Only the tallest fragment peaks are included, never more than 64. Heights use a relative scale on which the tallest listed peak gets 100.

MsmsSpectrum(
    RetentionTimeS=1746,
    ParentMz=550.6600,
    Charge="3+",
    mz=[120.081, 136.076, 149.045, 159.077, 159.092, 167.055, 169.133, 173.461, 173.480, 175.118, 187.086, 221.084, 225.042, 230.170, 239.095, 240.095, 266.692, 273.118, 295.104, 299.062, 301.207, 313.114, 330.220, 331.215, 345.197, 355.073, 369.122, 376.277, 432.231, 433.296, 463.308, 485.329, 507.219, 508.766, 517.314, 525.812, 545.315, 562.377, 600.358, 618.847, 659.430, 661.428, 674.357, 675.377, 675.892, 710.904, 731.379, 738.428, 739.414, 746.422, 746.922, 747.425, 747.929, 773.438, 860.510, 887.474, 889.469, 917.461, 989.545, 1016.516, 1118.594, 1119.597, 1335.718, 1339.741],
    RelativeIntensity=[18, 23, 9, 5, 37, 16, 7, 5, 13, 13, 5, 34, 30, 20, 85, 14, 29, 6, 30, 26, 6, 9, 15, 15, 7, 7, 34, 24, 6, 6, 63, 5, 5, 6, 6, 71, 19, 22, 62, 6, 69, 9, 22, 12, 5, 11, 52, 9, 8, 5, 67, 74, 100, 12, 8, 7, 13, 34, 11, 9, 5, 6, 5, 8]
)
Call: (+229.16)-ALADFLEEK(+229.16)R
Confidence in the match: 99%
Error: +1.7 ppm
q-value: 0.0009
Residues whose order the peaks leave open: none
Peak assignments: 120.081 [imm F], 175.118 [y1], 230.170 [intact tag], 266.692 [y2^2+], 301.207 [b1], 331.215 [y3^2+], 485.329 [b3], 525.812 [y6^2+], 600.358 [b4], 618.847 [y8^2+], 661.428 [y3], 675.377 [y9^2+], 738.428 [b9^2+], 747.425 [b5], 773.438 [y4-NH3], 860.510 [b6], 989.545 [b7], 1118.594 [b8], 1119.597 [b8 13C]

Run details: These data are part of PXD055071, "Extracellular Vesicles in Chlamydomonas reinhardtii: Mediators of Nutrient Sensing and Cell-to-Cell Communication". Origin (species): Chlamydomonas reinhardtii. Conditions of this sample: material: extracellular vesicles from culture medium. For digestion, trypsin was used. Instrument: Orbitrap Fusion (fragmentation by HCD).